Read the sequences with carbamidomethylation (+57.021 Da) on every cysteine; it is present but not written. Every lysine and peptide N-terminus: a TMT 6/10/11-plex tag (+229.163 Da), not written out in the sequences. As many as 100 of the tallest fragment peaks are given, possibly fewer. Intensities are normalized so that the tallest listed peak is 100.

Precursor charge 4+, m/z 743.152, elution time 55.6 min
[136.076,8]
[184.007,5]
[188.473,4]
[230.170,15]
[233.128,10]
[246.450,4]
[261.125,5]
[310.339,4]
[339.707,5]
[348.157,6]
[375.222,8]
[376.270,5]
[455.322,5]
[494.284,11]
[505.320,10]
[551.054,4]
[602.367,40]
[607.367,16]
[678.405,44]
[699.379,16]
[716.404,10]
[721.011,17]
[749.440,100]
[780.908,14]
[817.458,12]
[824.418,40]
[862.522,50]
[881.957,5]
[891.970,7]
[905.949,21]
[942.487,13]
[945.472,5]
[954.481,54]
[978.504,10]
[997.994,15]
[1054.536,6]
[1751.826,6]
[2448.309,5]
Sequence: none found
Observed mass: 2968.579 Da

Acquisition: The origin of the sample is Homo sapiens. The study characterizes the vitreous proteome and phosphoproteome of patients with idiopathic epiretinal membrane, compared with patients with idiopathic macular hole as controls, to find fibrosis-related biomarkers and therapeutic targets. Samples were TMT-labelled and pooled, with parallel reaction monitoring used for verification. Sample details: material: vitreous humor. Cleavage enzyme: trypsin. Precursors were fragmented using HCD; instrument: Orbitrap Exploris 480.